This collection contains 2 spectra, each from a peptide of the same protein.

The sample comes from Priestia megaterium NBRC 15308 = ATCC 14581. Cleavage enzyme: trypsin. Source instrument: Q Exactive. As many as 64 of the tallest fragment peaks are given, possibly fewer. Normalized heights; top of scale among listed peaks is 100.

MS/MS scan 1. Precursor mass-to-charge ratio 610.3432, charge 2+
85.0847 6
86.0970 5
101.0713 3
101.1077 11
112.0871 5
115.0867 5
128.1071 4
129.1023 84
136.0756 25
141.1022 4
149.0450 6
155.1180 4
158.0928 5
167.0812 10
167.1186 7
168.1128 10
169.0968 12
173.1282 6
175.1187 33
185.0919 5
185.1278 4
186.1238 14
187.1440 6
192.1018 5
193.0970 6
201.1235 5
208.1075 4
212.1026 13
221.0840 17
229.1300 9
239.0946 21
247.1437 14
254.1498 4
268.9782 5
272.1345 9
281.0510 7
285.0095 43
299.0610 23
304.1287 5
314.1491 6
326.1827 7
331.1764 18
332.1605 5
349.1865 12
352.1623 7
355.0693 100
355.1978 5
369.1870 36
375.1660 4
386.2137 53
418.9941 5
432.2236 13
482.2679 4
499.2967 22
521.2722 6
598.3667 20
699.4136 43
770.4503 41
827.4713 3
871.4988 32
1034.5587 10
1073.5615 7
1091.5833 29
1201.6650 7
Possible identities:
1) KGYTATVIPNR: secure, 99%
Peak identities:
386.2137 → y3
699.4136 → y6
770.4503 → y7
369.1870 → y3-NH3
175.1187 → y1
871.4988 → y8
1091.5833 → y10
136.0756 → imm Y
499.2967 → y4
598.3667 → y5
331.1764 → b3-H2O
186.1238 → b2
212.1026 → PN internal
432.2236 → b4-H2O
169.0968 → b2-NH3
349.1865 → b3
101.1077 → a1
1034.5587 → y9
168.1128 → b2-H2O
272.1345 → y2-NH3
521.2722 → b5
173.1282 → TV-CO internal
112.0871 → imm R-NH3
158.0928 → y1-NH3
86.0970 → imm L/I
201.1235 → TV internal
332.1605 → b3-NH3
482.2679 → y4-NH3

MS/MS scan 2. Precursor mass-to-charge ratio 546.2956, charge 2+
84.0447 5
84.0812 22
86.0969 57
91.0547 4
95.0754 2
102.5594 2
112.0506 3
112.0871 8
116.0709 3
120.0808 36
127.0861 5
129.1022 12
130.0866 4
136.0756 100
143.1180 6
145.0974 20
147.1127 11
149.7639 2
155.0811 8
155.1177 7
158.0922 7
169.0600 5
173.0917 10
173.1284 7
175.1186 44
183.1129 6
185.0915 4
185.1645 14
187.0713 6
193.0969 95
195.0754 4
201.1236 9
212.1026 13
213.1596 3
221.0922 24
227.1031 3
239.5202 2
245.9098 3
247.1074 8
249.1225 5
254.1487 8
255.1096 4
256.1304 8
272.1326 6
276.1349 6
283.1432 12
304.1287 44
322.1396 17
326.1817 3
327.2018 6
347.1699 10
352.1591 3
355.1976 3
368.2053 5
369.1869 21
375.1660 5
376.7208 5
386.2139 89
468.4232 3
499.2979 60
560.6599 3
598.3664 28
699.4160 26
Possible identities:
1) GYTATVIPNR: secure, 99%
Peak identities:
136.0756 → imm Y
193.0969 → a2
386.2139 → y3
499.2979 → y4
86.0969 → imm L/I
175.1186 → y1
304.1287 → b3-H2O
598.3664 → y5
699.4160 → y6
221.0922 → b2
369.1869 → y3-NH3
145.0974 → TA-CO internal
322.1396 → b3
185.1645 → VI-CO internal
212.1026 → PN internal
173.0917 → TA internal
201.1236 → TV internal
155.0811 → TA-H2O internal
112.0871 → imm R-NH3
173.1284 → TV-CO internal
158.0922 → y1-NH3
272.1326 → y2-NH3
183.1129 → TV-H2O internal
368.2053 → y3-H2O
376.7208 → y7-H2O^2+
375.1660 → b4-H2O
213.1596 → VI internal

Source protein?
DNA-directed RNA polymerase subunit beta (rpoB, A0A0B6AKT8).

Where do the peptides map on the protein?
KGYTATVIPNR (156-166), GYTATVIPNR (157-166).

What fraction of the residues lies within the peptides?
Sequence coverage is 1% (11 of 1187 residues).